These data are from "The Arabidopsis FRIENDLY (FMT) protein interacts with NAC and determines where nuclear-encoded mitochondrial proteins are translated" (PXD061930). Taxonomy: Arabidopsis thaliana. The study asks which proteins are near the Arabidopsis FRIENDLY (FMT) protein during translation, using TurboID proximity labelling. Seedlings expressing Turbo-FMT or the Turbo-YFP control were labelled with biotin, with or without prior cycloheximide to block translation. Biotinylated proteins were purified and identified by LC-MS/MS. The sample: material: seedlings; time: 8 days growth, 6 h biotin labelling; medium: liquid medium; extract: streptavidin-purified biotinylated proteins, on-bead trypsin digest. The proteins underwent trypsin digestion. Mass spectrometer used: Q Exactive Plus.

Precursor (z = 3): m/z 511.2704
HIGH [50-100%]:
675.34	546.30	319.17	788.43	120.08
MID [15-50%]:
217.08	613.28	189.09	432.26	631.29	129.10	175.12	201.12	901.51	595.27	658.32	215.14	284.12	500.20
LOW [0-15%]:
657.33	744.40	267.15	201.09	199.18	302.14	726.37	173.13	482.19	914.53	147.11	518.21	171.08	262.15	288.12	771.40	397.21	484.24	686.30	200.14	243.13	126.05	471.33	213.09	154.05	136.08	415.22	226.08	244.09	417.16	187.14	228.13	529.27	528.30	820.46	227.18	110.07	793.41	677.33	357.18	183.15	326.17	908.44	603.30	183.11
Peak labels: 175.12 = y1 | 262.15 = y2 | 319.17 = y3 | 432.26 = y4 | 546.30 = y5 | 675.34 = y6 | 788.43 = y7 | 901.51 = y8 | 217.08 = b2 | 288.12 = b3 | 417.16 = b4 | 518.21 = b5 | 631.29 = b6 | 529.27 = y5-NH3 | 657.33 = y6-H2O | 658.32 = y6-NH3 | 771.40 = y7-NH3 | 500.20 = b5-H2O | 613.28 = b6-H2O | 726.37 = b7-H2O | 189.09 = a2 | 603.30 = a6 | 187.14 = int. TL-CO | 199.18 = int. LL-CO | 200.14 = int. NL-CO | 201.09 = int. EA | 215.14 = int. TL | 226.08 = int. EN-H2O | 227.18 = int. LL | 228.13 = int. NL | 243.13 = int. IE | 244.09 = int. EN | 284.12 = int. AET-H2O | 302.14 = int. AET | 357.18 = int. IEN
Ranked matches: {"SEAETLLIENLGSR": "very high"}
Modified residues: none
Precursor error: +0.3 ppm
Cleavages seen: 12 of 13
Observed mass: 1530.789 Da